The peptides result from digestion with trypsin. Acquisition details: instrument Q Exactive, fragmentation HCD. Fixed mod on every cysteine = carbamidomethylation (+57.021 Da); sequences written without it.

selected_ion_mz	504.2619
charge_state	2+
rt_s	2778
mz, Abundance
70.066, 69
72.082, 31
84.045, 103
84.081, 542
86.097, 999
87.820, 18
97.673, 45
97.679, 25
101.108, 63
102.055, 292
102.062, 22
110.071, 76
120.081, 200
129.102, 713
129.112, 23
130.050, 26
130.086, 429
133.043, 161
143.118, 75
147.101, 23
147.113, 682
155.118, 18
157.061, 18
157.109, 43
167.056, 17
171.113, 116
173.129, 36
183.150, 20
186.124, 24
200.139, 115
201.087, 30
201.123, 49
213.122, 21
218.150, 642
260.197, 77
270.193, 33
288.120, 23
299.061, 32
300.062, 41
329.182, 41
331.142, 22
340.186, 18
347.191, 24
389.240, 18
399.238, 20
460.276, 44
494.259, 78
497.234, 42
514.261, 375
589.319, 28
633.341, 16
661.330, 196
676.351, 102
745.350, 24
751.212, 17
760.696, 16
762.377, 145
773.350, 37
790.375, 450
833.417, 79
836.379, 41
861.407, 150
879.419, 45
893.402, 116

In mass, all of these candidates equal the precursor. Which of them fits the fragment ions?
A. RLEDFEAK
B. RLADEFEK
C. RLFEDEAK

The answer is A. In terms of matched b and y ions, the counts are 10 for A, 3 for B and 7 for C.

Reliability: near certain, 99%
Annotated peaks:
m/z 147.113: y1
m/z 218.150: y2
m/z 347.191: y3
m/z 494.259: y4
m/z 270.193: b2
m/z 399.238: b3
m/z 514.261: b4
m/z 661.330: b5
m/z 790.375: b6
m/z 861.407: b7
m/z 129.102: y1-H2O
m/z 130.086: y1-NH3
m/z 200.139: y2-H2O
m/z 201.123: y2-NH3
m/z 329.182: y3-H2O
m/z 497.234: b4-NH3
m/z 773.350: b6-NH3
m/z 129.112: a1
m/z 762.377: a6
m/z 833.417: a7
m/z 201.087: int. EA
m/z 84.045: immonium E-H2O
m/z 84.081: immonium K-NH3
m/z 86.097: immonium L/I
m/z 101.108: immonium K
m/z 102.055: immonium E
m/z 120.081: immonium F
Likely interfering peptide: LGCSVDDLK, 2+, precursor 503.75. Ions: b2 171.113, y2 260.197, b3 331.142, y5 589.319, y6 676.351, y7 836.379, y8 893.402